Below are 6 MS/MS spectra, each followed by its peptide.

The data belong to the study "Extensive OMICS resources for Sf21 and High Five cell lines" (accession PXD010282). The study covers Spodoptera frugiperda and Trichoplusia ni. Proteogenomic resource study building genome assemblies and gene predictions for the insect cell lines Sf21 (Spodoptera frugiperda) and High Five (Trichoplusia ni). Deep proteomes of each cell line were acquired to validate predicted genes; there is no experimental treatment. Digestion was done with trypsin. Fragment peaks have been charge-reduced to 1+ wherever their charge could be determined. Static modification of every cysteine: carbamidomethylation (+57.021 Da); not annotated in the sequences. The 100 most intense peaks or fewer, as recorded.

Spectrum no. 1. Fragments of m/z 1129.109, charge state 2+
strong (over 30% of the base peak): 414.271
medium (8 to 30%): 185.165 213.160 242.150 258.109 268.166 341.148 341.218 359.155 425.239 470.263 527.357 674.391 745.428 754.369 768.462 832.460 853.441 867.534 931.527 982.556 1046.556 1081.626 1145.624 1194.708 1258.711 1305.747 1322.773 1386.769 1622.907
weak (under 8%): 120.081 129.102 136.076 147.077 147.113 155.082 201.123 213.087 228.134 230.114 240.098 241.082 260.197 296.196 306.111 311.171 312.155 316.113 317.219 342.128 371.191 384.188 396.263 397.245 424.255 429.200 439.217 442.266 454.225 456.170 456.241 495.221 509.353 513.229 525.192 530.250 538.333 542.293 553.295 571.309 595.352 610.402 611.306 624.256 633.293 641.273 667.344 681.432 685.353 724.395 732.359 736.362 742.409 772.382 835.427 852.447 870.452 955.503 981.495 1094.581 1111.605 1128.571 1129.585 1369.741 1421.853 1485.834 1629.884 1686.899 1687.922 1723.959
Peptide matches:
* VLQETGGAVQ(+0.98)LVDVTAM(+15.99)LPGLK via the M+1 peak (85%)
Observed mass: 2256.203 Da (M+1 peak)
Fragment ions: 129.102 y1-H2O; 147.113 y1; 185.165 a2; 213.160 b2; 228.134 int. GAV; 260.197 y2; 268.166 int. LPG; 317.219 y3; 341.148 int. QET-H2O; 341.218 b3; 359.155 int. QET; 371.191 int. LQE; 396.263 y4-H2O; 397.245 y4-NH3; 414.271 y4; 442.266 a4; 470.263 b4; 527.357 y5; 553.295 b5-H2O; 571.309 b5; 611.306 b6-NH3; 667.344 b7-H2O; 674.391 y6; 681.432 y7-CH4SO; 685.353 b7; 742.409 y14-NH3(2+); 745.428 y7

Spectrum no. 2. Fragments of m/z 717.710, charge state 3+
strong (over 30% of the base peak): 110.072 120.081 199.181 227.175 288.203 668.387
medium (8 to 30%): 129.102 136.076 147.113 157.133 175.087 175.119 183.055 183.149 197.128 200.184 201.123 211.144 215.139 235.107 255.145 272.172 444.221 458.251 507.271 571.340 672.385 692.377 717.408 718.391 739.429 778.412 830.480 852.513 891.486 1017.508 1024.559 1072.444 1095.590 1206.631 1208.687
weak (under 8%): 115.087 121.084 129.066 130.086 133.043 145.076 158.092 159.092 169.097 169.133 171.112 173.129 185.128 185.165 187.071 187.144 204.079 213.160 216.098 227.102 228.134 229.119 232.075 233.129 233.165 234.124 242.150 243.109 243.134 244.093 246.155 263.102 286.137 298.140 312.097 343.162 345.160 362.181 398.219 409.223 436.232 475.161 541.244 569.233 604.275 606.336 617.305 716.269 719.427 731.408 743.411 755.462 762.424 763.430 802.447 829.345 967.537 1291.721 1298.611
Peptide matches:
* LLTDSQHM(+15.99)LAGDLAPLWPR via the M+1 peak (98%)
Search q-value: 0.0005
Observed mass: 2150.108 Da (M+1 peak)
Fragment ions: 110.072 immonium H; 129.066 int. AG; 157.133 int. LA-CO; 158.092 y1-NH3; 159.092 immonium W; 169.097 int. AP; 175.119 y1; 183.149 int. PL-CO; 185.128 int. LA; 187.144 int. LT-CO; 197.128 int. LT-H2O; 199.181 a2; 200.184 a2 isotope; 201.123 int. DL-CO; 211.144 int. PL; 215.139 int. LT; 216.098 int. SQ; 227.175 b2; 229.119 int. DL; 242.150 int. LAG; 244.093 int. AGD; 255.145 y2-NH3; 272.172 y2; 458.251 y3; 571.340 y4; 668.387 y5; 739.429 y6; 852.513 y7; 967.537 y8; 1024.559 y9; 1095.590 y10; 1208.687 y11; 1291.721 y12-CH4SO; 1298.611 b12

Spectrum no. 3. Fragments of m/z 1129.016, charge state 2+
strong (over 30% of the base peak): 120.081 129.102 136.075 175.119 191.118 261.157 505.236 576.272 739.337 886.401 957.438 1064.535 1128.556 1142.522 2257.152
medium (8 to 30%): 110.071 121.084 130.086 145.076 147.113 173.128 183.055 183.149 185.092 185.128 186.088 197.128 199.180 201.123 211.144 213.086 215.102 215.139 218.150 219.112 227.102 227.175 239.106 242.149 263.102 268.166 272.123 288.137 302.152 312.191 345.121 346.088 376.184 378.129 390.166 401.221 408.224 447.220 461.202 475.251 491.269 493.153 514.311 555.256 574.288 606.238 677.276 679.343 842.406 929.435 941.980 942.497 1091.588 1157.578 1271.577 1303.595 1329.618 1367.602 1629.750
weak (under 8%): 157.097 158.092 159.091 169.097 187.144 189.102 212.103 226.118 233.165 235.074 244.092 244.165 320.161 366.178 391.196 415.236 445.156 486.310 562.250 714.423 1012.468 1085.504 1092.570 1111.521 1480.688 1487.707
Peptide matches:
* VDDDFLALYQM(+15.99)SYGFVDNK via the M+1 peak (98%)
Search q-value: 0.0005
Observed mass: 2256.017 Da (M+1 peak)
Fragment ions: 120.081 immonium F; 121.084 immonium F isotope; 129.102 y1-H2O; 130.086 y1-NH3; 136.075 immonium Y; 147.113 y1; 215.102 b2; 261.157 y2; 376.184 y3; 445.156 b4; 475.251 y4; 679.343 y6; 842.406 y7; 929.435 y8; 1012.468 y17-H2O(2+); 1303.595 y11-CH4SO; 1367.602 y11; 1480.688 y12

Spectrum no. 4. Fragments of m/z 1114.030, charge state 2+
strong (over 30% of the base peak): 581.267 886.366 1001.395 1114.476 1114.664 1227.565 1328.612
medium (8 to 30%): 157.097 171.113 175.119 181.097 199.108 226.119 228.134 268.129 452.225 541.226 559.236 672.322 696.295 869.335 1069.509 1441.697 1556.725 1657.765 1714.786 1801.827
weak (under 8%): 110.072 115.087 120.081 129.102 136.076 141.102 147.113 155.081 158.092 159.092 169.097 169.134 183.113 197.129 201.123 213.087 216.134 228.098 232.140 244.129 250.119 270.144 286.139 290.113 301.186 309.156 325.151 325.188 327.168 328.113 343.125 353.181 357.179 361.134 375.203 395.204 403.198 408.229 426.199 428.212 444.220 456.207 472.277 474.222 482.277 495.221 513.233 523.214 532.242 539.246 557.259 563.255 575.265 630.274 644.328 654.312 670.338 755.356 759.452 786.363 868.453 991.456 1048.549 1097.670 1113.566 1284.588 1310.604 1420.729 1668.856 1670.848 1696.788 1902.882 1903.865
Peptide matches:
* VGAPTSGTDITLLDW(+3.99)DEGGYR (90%)
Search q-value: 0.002
Observed mass: 2226.045 Da
Fragment ions: 129.102 a2; 136.076 immonium Y; 141.102 int. AP-CO; 157.097 b2; 158.092 y1-NH3; 159.092 immonium W; 169.097 int. AP; 171.113 int. PT-CO; 175.119 y1; 181.097 int. PT-H2O; 199.108 int. PT; 226.119 int. GAP; 228.134 b3; 268.129 int. PTS-H2O; 270.144 int. APT; 286.139 int. PTS; 325.188 b4; 327.168 int. GAPT; 357.179 int. APTS; 361.134 int. SGTD; 395.204 y3; 408.229 b5-H2O; 452.225 y4; 559.236 int. PTSGTD; 563.255 y5-H2O; 581.267 y5; 696.295 y6; 786.363 b9; 869.335 y7-NH3; 886.366 y7; 991.456 y18-H2O(2+); 1001.395 y8; 1227.565 y10; 1310.604 y11-H2O; 1328.612 y11; 1441.697 y12; 1556.725 y13; 1657.765 y14; 1696.788 y15-H2O; 1714.786 y15; 1801.827 y16; 1902.882 y17

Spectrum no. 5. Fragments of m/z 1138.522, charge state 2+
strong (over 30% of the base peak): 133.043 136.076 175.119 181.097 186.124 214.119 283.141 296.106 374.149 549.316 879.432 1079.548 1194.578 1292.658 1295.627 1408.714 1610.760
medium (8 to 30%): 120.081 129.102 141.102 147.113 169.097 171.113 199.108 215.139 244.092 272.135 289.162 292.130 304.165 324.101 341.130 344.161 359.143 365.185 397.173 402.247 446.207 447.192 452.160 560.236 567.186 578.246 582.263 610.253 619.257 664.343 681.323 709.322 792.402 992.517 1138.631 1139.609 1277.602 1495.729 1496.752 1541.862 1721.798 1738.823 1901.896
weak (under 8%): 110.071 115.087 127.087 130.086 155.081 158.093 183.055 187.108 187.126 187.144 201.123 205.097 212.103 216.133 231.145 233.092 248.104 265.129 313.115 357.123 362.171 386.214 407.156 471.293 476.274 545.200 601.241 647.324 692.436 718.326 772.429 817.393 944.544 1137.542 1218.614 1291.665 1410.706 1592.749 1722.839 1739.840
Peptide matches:
* NVCYQDSLTDSLSQDFLNR via the M+1 peak (99%)
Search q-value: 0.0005
Observed mass: 2275.029 Da (M+1 peak)
Fragment ions: 120.081 immonium F; 133.043 immonium C(cam); 136.076 immonium Y; 158.093 y1-NH3; 175.119 y1; 186.124 a2; 187.126 a2 isotope; 187.144 int. LT-CO; 201.123 int. SL; 214.119 b2; 215.139 int. LT; 244.092 int. QD; 272.135 y2-NH3; 289.162 y2; 292.130 int. YQ; 296.106 int. CY-CO; 324.101 int. CY; 357.123 b3-NH3; 374.149 b3; 402.247 y3; 407.156 int. YQD; 452.160 int. CYQ; 549.316 y4; 567.186 int. CYQD; 664.343 y5; 792.402 y6; 879.432 y7; 992.517 y8; 1079.548 y9; 1194.578 y10; 1277.602 y11-H2O; 1295.627 y11; 1408.714 y12; 1495.729 y13; 1592.749 y14-H2O; 1610.760 y14; 1721.798 y15-NH3; 1738.823 y15; 1739.840 y15 isotope; 1901.896 y16

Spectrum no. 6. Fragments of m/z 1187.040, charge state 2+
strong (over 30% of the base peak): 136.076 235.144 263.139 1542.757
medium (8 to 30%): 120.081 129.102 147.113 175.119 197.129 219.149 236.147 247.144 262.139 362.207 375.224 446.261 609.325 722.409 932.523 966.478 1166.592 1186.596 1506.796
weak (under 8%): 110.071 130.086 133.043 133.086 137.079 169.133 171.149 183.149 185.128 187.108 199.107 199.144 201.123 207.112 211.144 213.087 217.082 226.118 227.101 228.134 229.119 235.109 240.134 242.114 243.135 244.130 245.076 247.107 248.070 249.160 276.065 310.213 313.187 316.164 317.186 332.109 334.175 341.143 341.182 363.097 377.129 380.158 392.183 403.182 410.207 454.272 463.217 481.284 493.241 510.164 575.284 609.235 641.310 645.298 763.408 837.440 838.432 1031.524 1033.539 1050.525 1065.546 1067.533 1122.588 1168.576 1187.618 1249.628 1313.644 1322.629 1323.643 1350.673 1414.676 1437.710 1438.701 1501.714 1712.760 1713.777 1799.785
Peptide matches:
* YVVFSCDSTM(+15.99)TVEDLYALDK via the M+1 peak (99%)
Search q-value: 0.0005
Observed mass: 2372.065 Da (M+1 peak)
Fragment ions: 120.081 immonium F; 129.102 y1-H2O; 130.086 y1-NH3; 133.043 immonium C(cam); 136.076 immonium Y; 137.079 immonium Y isotope; 147.113 y1; 171.149 int. VV-CO; 185.128 int. AL; 199.144 int. VV; 201.123 int. TV; 207.112 int. FS-CO; 217.082 int. ED-CO; 219.149 int. VF-CO; 229.119 int. VE; 235.109 int. FS; 235.144 a2; 236.147 a2 isotope; 244.130 y2-H2O; 245.076 int. ED; 247.144 int. VF; 248.070 int. SC; 262.139 y2; 263.139 b2; 276.065 int. CD; 316.164 int. VFS-H2O; 334.175 int. VFS; 362.207 b3; 363.097 int. SCD; 375.224 y3; 392.183 int. DLY; 446.261 y4; 463.217 int. DLYA; 510.164 int. FSCD; 575.284 y10-NH3(2+); 609.325 y5; 722.409 y6; 837.440 y7; 966.478 y8; 1065.546 y9; 1166.592 y10; 1249.628 y11-CH4SO; 1350.673 y12-CH4SO; 1414.676 y12; 1437.710 y13-CH4SO; 1438.701 y13-CH4SO isotope; 1501.714 y13; 1712.760 y15-CH4SO; 1713.777 y15-CH4SO isotope